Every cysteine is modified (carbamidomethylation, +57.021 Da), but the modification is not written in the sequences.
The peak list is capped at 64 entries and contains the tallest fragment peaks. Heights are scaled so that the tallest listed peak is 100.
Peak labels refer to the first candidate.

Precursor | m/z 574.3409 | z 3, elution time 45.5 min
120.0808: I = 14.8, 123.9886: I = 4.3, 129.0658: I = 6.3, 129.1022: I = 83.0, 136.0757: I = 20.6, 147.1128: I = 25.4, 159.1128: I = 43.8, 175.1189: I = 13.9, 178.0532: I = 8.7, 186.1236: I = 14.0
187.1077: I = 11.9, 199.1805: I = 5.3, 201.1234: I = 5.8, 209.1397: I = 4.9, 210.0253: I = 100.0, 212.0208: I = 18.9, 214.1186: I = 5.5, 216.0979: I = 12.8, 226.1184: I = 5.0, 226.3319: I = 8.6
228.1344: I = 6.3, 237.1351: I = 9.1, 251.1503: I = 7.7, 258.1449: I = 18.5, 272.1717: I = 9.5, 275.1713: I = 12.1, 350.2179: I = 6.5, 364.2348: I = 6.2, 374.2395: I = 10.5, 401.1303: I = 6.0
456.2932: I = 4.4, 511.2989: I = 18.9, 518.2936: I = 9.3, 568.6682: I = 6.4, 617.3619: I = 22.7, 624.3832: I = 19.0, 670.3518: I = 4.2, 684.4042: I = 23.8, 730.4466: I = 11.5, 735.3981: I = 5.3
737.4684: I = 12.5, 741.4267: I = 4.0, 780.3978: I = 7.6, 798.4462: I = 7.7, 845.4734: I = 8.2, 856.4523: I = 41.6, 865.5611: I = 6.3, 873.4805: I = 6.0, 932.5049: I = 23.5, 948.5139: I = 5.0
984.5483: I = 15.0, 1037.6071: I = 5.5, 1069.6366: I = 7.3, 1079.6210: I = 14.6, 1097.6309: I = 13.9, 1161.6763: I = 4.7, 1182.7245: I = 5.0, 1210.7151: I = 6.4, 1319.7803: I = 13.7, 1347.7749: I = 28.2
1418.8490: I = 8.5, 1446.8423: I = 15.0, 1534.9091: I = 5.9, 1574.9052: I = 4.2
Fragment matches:
ion	m/z
y1	147.1128
y2	275.1713
y3	374.2395
y4	511.2989
y5	624.3832
y6	737.4684
y7	865.5611
y9	1037.6071
y13	1534.9091
b2	187.1077
b4	456.2932
b6	684.4042
b7	741.4267
b8	856.4523
b9	984.5483
b10	1097.6309
b11	1210.7151
b12	1347.7749
b13	1446.8423
b14	1574.9052
y1-H2O	129.1022
y2-NH3	258.1449
b10-H2O	1079.6210
a2	159.1128
a10	1069.6366
a11	1182.7245
a12	1319.7803
a13	1418.8490
parent-NH3^3	568.6682
internal HV-CO	209.1397
internal VQ	228.1344
internal HV	237.1351
internal IH	251.1503
internal IHV	350.2179
internal LIH	364.2348
Peptide matches:
#1 SVIRLDGDKLIHVQK (0.99)
Bond coverage: 11 of 14
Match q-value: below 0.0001
Source protein: Fatty acid-binding protein, brain (Fabp7, P55051)
Protein positions: 83-97
Order not fixed by the main ion series: S1-V2, I3-R4, L5-D6

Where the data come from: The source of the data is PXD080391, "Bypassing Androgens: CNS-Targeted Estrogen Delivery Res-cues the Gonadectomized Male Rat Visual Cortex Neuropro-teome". Sampled organism(s): Rattus norvegicus. Experimental condition: strain: Brown Norway; material: visual cortex; treatment: orchiectomy. Digestion was done with trypsin. The peptides were measured on Orbitrap Exploris 480.